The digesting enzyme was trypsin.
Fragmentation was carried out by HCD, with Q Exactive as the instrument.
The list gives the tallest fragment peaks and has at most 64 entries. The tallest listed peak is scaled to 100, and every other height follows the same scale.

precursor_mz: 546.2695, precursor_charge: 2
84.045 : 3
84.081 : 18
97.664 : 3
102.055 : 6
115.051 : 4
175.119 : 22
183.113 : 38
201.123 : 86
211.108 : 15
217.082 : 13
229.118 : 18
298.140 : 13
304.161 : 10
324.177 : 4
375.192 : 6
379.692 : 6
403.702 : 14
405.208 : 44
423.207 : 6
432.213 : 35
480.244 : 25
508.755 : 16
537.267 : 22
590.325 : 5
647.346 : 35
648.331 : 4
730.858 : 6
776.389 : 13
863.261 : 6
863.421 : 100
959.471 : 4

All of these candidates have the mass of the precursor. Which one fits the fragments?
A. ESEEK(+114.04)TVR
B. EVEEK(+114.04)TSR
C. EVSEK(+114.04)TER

(C)

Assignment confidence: 99%
Marked peaks:
84.045 → imm(E-18)
102.055 → a1
175.119 → y1
201.123 → a2
211.108 → b2-18
217.082 → SE internal
229.118 → b2
298.140 → b3-18
304.161 → y2
324.177 → y4(2+)
379.692 → y5-18(2+)
405.208 → y3
423.207 → y6-18(2+)
432.213 → y6(2+)
537.267 → prec-18(2+)
647.346 → y4
776.389 → y5
863.421 → y6